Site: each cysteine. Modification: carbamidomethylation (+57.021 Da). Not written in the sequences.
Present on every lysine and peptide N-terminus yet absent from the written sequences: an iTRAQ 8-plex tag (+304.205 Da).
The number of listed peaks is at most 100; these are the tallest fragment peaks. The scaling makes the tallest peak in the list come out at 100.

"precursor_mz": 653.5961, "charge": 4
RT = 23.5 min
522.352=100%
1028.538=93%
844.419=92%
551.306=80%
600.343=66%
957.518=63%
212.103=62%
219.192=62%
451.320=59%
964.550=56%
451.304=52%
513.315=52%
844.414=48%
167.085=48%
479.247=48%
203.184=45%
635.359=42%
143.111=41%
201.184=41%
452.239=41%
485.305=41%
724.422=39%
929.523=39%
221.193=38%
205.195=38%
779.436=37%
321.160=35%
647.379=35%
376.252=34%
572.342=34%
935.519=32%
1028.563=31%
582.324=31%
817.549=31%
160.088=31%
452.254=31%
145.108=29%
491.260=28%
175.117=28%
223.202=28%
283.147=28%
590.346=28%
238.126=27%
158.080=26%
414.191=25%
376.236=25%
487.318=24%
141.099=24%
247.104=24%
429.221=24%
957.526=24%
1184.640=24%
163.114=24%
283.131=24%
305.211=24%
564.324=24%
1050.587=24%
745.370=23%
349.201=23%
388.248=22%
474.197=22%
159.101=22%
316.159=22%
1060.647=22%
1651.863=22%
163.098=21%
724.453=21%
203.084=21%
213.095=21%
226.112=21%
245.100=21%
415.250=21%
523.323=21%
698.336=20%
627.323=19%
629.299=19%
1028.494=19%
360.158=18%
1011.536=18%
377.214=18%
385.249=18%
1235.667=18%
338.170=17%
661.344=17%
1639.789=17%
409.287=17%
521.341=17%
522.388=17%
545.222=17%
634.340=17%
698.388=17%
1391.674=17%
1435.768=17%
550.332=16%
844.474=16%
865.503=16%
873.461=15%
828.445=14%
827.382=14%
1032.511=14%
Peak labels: b(2) at 551.306, y(15)^2 at 957.518, y(12)^2 at 779.436, y(8)-H2O^2 at 572.342, y(4) at 817.549, b(1) at 452.254, y(1) at 175.117, b(2)-CH4SO at 487.318, whole tag at 305.211, y(7) at 1060.647, a(2) at 523.323, y(3) at 385.249, y(4)^2 at 409.287, y(13)-NH3^2 at 828.445
Peptide: M[Oxidation]VM[Oxidation]IQDGPQNTGADKPLR
Match confidence: 0.90
Modified residues: oxidation on M1 and oxidation on M3
Formula: C96[13C]14H187N31[15N]2O35S2
Monoisotopic mass: 2610.3719 Da
Mass error: -6.4 ppm
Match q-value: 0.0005
Precursor neutral mass: 2610.355 Da
Residues the ladder does not order: I4-D6, G7-T11, G12-D14, P16-L17

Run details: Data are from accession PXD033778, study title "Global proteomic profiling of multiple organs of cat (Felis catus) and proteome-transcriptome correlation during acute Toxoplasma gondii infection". Source organism: Felis catus. Conditions of this sample: time: 7 days post-infection. The proteins underwent trypsin digestion. The measurements were made on TripleTOF 5600.